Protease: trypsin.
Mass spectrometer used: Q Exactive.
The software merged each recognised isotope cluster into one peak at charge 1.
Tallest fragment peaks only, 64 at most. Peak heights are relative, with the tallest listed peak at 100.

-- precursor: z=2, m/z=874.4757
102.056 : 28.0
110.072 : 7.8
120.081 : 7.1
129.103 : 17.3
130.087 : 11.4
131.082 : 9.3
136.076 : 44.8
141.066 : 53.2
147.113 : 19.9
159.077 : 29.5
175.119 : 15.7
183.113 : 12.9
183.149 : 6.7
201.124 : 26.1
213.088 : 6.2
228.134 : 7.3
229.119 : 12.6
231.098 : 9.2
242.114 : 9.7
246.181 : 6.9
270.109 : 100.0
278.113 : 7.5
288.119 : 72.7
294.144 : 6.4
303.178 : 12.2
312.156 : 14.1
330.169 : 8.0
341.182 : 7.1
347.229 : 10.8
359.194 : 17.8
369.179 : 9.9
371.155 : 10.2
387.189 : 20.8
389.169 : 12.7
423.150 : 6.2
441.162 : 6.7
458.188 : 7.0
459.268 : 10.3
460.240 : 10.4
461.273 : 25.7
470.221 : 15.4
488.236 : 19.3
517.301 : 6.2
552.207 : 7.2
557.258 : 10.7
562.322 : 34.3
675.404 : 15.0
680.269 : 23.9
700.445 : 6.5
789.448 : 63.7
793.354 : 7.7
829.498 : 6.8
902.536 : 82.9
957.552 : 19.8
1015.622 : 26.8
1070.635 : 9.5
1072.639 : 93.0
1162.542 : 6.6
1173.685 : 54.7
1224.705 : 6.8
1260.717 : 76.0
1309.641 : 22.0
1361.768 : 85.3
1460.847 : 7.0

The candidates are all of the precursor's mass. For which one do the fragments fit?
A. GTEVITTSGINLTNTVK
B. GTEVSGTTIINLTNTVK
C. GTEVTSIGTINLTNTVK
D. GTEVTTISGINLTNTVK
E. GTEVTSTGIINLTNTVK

E
Matched ions (b and y): 13 for A, 14 for B, 16 for C, 15 for D and 18 for E.

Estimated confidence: 0.99
Interpreted peaks: [(270.109, "b3-H2O"), (1072.639, "y10"), (1361.768, "y13"), (902.536, "y8"), (1260.717, "y12"), (288.119, "b3"), (789.448, "y7"), (1173.685, "y11"), (141.066, "b2-H2O"), (562.322, "y5"), (159.077, "b2"), (102.056, "imm. E"), (1015.622, "y9"), (201.124, "VT internal"), (461.273, "y4"), (387.189, "b4"), (147.113, "y1"), (488.236, "b5"), (359.194, "a4"), (129.103, "y1-H2O"), (470.221, "b5-H2O"), (675.404, "y6"), (312.156, "TEV-H2O internal"), (183.113, "VT-H2O internal"), (229.119, "EV internal"), (130.087, "y1-NH3"), (347.229, "y3"), (557.258, "b6-H2O"), (460.240, "a5"), (369.179, "b4-H2O"), (131.082, "a2"), (231.098, "TE internal"), (330.169, "TEV internal"), (228.134, "IN internal"), (1460.847, "y14"), (246.181, "y2"), (213.088, "TE-H2O internal")]